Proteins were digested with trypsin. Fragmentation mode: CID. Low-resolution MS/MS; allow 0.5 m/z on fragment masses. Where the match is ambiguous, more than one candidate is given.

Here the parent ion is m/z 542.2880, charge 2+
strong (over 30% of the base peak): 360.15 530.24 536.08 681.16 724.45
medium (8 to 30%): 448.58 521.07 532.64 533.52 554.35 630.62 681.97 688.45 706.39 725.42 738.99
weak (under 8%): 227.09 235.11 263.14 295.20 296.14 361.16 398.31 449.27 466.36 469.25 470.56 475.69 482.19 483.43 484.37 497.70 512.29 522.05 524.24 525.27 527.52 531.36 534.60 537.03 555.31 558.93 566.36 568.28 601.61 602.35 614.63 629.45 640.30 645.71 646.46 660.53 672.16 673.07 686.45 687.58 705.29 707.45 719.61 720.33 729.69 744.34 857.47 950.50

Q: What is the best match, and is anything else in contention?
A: VVAQGVGIPED
Est. probability: 99%

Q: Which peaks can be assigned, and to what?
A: 263.14 -> y(2), 360.15 -> y(3), 361.16 -> y(3) iso1, 398.31 -> b(4), 512.29 -> y(5)-H2O, 530.24 -> y(5), 531.36 -> y(5) iso1, 533.52 -> precursor-H2O 2+, 554.35 -> b(6), 555.31 -> b(6) iso1, 706.39 -> b(8)-H2O, 724.45 -> b(8), 725.42 -> b(8) iso1, 950.50 -> b(10)

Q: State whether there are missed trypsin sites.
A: Zero.

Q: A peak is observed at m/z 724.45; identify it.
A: Peak at m/z 724.45, assigned b(8): the first 8 residues (VVAQGVGI), charge 1+.

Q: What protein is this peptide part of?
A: Protein AMBP (AMBP, P02760), residues 167 to 177.

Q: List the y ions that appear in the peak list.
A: y2, y3 and y5.